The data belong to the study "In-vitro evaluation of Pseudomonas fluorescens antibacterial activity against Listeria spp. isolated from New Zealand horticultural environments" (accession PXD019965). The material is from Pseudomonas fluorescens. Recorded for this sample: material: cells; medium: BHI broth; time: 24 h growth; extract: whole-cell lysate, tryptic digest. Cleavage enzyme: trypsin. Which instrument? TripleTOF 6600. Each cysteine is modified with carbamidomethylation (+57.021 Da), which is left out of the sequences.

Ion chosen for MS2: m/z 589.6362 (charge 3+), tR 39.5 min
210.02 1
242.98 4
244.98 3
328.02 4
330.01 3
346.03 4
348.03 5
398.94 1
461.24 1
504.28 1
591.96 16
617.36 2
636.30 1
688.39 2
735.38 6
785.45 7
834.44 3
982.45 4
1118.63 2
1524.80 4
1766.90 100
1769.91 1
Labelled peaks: 504.28 (y4); 617.36 (y5 +I); 688.39 (y6 +A); 785.45 (y7 +P); 1118.63 (y10 +PVH); 1524.80 (y14); 982.45 (b10); 1766.90 (parent)
Peptide: GGQGPDHPVHPAIVETR, high, 90%
Chemical formula: C76H119N25O24
Calculated mass: 1765.8860 Da
Explained intensity: 69%
Bonds covered: 6 of 16
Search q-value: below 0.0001
Neutral mass: 1765.887 Da
Stretches of unproven order: G1-Q3, G4-H7, P8-H10, V14-R17